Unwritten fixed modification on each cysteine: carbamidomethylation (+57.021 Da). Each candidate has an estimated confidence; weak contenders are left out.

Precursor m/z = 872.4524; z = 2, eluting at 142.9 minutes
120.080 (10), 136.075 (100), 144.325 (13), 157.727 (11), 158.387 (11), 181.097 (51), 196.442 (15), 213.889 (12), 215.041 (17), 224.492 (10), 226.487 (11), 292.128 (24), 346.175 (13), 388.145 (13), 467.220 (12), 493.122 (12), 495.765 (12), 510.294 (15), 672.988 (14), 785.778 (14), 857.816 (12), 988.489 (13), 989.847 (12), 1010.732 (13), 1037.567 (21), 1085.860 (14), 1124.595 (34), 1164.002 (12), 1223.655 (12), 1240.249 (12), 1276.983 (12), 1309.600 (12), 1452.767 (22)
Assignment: YQGTAVSLWDLLYSK (probable, 90%)
PTMs: none | Elemental formula: C82H122N18O24 | Mass error: +1.3 ppm | Share of listed intensity explained: 41% | Backbone bonds with an ion: 5 of 14 | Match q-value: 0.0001 | From protein: Epiplakin 1 (EPPK1, A0A671YTV5) | Taxon: Sparus aurata
Ions assigned:
Y immonium: 136.075
b2: 292.128
y4: 510.294
b9-H2O: 988.489
y8: 1037.567
y9: 1124.595
y10: 1223.655
y13: 1452.767

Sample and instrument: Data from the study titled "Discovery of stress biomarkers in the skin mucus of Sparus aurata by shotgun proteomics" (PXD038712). Origin (species): Sparus aurata. Conditions of this sample: material: skin mucus; treatment: hypoxia. Digestion was done with trypsin. The data come from Q Exactive.